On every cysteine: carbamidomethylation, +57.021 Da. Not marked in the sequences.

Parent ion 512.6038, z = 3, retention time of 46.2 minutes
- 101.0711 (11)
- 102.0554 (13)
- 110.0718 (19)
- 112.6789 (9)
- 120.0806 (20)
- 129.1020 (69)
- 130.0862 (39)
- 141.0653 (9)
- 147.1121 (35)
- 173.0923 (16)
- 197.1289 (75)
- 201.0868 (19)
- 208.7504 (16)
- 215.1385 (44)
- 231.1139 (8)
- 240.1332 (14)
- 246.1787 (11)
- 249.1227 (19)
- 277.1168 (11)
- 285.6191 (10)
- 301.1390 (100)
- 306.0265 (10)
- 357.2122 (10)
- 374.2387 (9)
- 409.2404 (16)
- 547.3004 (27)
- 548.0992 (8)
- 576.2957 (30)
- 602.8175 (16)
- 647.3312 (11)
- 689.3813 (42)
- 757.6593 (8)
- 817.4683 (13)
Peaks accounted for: y1 +K at 147.1121, y2 +V at 246.1787, y3 +Q at 374.2387, y5 +SD at 576.2957, y6 +L at 689.3813, y7 +K at 817.4683, y7(2+) at 409.2404, y9(2+) +FE at 547.3004, y11(2+) +AE at 647.3312, y1-18 at 129.1020, y1-17 at 130.0862, y3-17 at 357.2122, y10-18(2+) at 602.8175, a1 at 102.0554, a2 at 215.1385, int AE-28 at 173.0923, int AE at 201.0868, int EF-28 at 249.1227, int EF at 277.1168, immonium Q at 101.0711, immonium F at 120.0806
Match: ELAEFEKLSDQVK
Probability correct: 0.99
Theoretical neutral mass: 1534.7879 Da; Cleavages seen: 8 of 12; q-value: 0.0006; From protein: Thialysine N-epsilon-acetyltransferase (SAT2, Q96F10); Location: 23-35; Measured neutral mass: 1534.790 Da; Residues whose order the peaks leave open: E1-L2, A3-E4, F5-E6, S9-D10

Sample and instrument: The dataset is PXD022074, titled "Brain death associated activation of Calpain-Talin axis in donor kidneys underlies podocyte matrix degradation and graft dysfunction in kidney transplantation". Origin (species): Homo sapiens. Sample conditions: run type: fraction series; material: kidney cortex biopsy, pooled; fraction: gel slice 22. Enzyme used for proteolysis: trypsin. Spectrometer: Q Exactive HF.